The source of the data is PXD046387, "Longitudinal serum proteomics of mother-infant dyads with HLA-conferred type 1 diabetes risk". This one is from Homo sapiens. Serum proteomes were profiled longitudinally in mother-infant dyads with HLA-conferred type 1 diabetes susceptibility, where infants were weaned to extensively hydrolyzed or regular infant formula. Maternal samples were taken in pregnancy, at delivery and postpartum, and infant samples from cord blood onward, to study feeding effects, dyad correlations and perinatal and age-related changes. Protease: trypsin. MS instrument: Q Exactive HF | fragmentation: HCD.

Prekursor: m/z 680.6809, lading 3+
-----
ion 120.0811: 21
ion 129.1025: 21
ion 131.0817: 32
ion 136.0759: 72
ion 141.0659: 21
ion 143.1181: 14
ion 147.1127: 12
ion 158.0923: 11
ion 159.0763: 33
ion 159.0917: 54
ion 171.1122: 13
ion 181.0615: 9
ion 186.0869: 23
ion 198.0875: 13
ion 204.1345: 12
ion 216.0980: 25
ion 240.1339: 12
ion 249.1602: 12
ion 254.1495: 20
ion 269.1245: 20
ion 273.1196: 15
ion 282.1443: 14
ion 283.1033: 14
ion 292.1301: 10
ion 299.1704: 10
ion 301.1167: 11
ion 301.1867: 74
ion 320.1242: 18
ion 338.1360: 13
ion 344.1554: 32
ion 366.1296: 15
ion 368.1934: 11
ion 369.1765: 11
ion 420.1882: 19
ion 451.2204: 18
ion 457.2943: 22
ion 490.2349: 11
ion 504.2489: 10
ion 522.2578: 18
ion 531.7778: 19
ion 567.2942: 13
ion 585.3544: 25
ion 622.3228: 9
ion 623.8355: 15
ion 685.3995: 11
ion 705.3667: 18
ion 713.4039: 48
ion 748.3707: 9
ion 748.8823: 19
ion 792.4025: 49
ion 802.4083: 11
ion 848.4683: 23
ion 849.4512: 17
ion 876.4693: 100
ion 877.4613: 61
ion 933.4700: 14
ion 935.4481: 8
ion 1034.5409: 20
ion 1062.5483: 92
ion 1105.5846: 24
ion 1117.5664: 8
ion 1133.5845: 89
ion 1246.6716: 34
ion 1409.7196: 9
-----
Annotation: none made
Candidate peptides: unassigned
Precursor neutral mass: 2039.021 Da